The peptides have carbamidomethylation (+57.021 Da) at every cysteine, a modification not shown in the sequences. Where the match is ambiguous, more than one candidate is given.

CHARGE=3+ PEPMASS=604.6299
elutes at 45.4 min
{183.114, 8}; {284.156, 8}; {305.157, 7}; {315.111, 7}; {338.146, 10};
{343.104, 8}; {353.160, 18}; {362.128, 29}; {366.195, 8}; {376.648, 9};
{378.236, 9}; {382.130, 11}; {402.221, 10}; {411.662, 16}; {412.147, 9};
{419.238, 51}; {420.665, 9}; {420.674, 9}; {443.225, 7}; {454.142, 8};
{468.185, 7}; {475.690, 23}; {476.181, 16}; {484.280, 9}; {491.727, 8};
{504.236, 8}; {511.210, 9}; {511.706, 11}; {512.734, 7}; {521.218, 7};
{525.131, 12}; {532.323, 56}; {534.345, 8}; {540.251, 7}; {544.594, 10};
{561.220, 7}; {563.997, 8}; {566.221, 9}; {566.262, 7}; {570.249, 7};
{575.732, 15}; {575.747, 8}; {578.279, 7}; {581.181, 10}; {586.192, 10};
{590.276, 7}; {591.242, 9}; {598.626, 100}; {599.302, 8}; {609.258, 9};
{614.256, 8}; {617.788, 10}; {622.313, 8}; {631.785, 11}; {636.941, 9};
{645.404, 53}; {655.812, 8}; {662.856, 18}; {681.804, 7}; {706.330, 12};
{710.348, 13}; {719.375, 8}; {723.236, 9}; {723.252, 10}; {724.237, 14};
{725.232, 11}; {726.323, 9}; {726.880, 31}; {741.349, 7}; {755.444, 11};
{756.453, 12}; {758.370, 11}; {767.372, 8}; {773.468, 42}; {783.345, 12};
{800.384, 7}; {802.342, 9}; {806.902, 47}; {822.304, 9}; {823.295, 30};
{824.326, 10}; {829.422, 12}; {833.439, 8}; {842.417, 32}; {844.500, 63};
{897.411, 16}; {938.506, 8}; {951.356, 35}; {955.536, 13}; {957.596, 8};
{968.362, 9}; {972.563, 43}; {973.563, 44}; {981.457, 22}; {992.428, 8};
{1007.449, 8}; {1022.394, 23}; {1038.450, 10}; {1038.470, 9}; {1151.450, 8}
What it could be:
1) QACEDHVQAQILPFR, probability 0.99
Theoretical neutral mass: 1810.8785 Da | Error: -5.8 ppm | Share of listed intensity explained: 58% | Bond coverage: 9 of 14 | Protein: Cullin-4A (CUL4A, Q13619) | Protein's organism: Homo sapiens
Marked peaks: 419.238 [y3] | 532.323 [y4] | 645.404 [y5] | 773.468 [y6] | 844.500 [y7] | 972.563 [y8] | 726.880 [y12^2] | 806.902 [y13^2] | 842.417 [y14^2] | 420.665 [b7^2] | 305.157 [y2-17] | 402.221 [y3-17] | 756.453 [y6-17] | 955.536 [y8-17] | 343.104 [b3-17] | 586.192 [b5-18] | 723.252 [b6-18] | 724.237 [b6-17] | 362.128 [b6-18^2] | 822.304 [b7-18] | 823.295 [b7-17] | 411.662 [b7-18^2] | 951.356 [b8-17] | 475.690 [b8-18^2] | 476.181 [b8-17^2] | 1022.394 [b9-17] | 511.210 [b9-18^2] | 511.706 [b9-17^2] | 575.732 [b10-17^2] | 631.785 [b11-18^2] | 598.626 [precursor-18^3] | 973.563 [y8 isotope]

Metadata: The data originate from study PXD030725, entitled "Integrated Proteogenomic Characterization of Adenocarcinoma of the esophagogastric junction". The sample analysed here came from Homo sapiens. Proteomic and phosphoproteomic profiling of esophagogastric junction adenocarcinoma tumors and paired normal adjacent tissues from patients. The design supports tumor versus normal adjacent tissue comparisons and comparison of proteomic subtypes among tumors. Tissue ground under liquid nitrogen, lysed, TCA precipitated, trypsin digested; phosphopeptides enriched by IMAC; nanoElute reversed-phase gradient, timsTOF Pro in PASEF mode. Sample conditions: material: esophagogastric junction tissue. The sample was digested using trypsin.